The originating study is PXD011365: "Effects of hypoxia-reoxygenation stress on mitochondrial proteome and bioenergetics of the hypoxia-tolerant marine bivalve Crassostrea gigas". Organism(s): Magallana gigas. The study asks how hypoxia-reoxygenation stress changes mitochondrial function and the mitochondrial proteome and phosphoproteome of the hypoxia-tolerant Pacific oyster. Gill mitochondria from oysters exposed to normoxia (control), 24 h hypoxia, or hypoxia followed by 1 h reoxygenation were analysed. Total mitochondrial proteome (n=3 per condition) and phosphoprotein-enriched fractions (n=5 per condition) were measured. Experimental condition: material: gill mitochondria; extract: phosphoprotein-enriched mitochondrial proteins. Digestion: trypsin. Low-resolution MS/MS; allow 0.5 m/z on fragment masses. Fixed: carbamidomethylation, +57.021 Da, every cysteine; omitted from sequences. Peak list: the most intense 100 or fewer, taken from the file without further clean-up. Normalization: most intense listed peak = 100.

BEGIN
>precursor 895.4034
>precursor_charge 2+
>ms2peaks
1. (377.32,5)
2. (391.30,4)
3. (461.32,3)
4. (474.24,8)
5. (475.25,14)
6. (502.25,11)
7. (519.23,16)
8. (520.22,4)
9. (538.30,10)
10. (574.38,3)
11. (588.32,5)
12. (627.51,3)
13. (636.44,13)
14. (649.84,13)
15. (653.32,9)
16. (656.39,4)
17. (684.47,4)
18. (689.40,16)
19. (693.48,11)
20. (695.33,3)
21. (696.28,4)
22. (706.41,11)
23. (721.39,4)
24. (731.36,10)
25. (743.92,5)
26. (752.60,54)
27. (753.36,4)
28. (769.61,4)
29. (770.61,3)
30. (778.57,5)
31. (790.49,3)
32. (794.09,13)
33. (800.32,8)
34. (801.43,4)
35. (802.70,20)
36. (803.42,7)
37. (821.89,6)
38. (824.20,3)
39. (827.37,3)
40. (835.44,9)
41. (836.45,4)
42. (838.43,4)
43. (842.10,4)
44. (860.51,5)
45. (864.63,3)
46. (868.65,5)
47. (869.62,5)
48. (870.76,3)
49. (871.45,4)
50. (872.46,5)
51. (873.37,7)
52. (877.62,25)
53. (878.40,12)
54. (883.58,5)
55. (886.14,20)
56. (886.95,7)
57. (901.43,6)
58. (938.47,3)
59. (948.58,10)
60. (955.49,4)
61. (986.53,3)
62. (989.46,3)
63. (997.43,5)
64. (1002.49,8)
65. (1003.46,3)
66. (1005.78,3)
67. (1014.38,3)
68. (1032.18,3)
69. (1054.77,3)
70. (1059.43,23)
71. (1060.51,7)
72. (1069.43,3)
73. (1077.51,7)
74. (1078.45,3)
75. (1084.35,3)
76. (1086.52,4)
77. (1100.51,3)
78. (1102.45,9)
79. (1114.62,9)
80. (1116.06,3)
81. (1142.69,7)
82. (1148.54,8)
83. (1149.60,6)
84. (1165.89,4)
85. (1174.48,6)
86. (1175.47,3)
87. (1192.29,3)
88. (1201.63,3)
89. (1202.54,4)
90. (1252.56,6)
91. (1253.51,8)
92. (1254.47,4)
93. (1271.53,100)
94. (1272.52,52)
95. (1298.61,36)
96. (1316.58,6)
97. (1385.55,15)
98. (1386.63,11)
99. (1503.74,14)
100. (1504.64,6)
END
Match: FSGLNPDGTTFDFESR
Probability correct: 99%
Other candidates: none
Calculated monoisotopic mass: 1788.7955 Da | Precursor error: -1.8 ppm | Backbone bonds with an ion: 11 of 15 | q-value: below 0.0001 | Residues whose order the peaks leave open: S2-L4, E14-R16
Peak labels: y3 391.30 | y4 538.30 | y5 653.32 | y6 800.32 | y7 901.43 | y8 1002.49 | y9 1059.43 | y10 1174.48 | y11 1271.53 | y11++ 636.44 | y12 1385.55 | y12++ 693.48 | y15++ 821.89 | b5 519.23 | b7 731.36 | b12 1252.56 | y11-H2O 1253.51 | b5-NH3 502.25 | b9-H2O 871.45 | a6 588.32 | precursor-H2O++ 886.14 | y6 iso1 801.43 | y8 iso1 1003.46 | y9 iso1 1060.51 | y10 iso1 1175.47 | y11 iso1 1272.52 | y12 iso1 1386.63